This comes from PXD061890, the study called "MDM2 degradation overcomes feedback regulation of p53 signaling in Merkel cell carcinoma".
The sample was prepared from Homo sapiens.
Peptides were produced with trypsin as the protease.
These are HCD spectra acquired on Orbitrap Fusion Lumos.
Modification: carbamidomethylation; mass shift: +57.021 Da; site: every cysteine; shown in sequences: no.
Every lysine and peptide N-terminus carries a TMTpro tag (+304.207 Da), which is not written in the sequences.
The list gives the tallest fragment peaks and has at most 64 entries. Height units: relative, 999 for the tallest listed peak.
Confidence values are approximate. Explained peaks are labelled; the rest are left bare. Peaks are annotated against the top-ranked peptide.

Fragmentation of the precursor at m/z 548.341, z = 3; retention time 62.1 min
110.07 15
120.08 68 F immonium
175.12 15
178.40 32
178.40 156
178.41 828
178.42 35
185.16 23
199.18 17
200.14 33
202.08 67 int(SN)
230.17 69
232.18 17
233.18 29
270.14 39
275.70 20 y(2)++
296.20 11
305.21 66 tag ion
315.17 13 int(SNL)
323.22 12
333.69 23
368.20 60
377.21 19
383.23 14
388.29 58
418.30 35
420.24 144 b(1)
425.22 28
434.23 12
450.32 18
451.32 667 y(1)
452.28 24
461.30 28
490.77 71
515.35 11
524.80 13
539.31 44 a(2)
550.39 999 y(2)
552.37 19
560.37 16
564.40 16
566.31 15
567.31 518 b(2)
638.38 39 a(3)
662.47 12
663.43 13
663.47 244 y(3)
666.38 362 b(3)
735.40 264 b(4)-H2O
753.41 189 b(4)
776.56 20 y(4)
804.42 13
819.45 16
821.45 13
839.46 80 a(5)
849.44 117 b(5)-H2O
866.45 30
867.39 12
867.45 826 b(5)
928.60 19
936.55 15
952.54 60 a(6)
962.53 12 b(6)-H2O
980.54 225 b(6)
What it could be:
* DFVSNLIVK [secure, 99%]
Modified residues: only the fixed ones | Molecular formula: C64[13C]14H129N13[15N]4O20 | Matched intensity: 72% | Source protein: Myosin light chain kinase 2, skeletal/cardiac muscle (MYLK2, Q9H1R3) | Taxon: Homo sapiens | Precursor neutral mass: 1642.001 Da | Order not fixed by the main ion series: none